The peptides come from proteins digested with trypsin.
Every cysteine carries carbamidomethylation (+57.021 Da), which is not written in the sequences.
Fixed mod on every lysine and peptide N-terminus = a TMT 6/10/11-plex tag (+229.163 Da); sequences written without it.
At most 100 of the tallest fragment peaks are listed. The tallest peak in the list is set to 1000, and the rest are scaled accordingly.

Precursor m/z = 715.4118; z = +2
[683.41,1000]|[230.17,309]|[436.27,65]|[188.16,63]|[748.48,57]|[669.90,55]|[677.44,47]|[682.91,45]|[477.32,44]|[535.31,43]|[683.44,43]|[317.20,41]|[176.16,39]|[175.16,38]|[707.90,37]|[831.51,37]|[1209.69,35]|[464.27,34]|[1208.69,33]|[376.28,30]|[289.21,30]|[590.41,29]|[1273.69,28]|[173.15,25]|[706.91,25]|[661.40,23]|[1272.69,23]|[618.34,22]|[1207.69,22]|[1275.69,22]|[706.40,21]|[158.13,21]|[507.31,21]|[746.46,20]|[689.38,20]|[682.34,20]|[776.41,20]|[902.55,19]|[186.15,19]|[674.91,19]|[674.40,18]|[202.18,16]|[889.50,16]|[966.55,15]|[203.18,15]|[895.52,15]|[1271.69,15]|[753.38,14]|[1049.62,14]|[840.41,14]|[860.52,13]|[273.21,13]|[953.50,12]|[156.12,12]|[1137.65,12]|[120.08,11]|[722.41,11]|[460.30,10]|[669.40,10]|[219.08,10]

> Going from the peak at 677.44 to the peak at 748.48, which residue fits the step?
Gap of 71.04 observed, consistent with residue mass 71.04 for alanine (A).

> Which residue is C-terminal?
Lysine [K].

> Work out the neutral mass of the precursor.
Multiplying (m/z − 1.00728) by 2 gives a neutral mass of 1428.809 Da.

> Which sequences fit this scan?
SFAM(+15.99)ASITK
Estimated confidence: 0.99
Next best: none found

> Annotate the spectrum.
120.08 imm F, 230.17 tag ion, 289.21 a1, 317.20 b1, 376.28 y1, 436.27 a2, 460.30 y2-NH3, 464.27 b2, 477.32 y2, 507.31 a3, 535.31 b3, 590.41 y3, 618.34 b4-CH4SO, 677.44 y4, 682.34 b4, 683.41 parent-CH4SO++, 689.38 b5-CH4SO, 706.40 parent-H2O++, 706.91 parent-H2O++ 13C, 748.48 y5, 753.38 b5, 776.41 b6-CH4SO, 831.51 y6-CH4SO, 840.41 b6, 889.50 b7-CH4SO, 895.52 y6, 902.55 y7-CH4SO, 953.50 b7, 966.55 y7, 1049.62 y8-CH4SO

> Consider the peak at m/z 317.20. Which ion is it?
Peak m/z 317.20 -> b1: the first residue (S), charge 1+.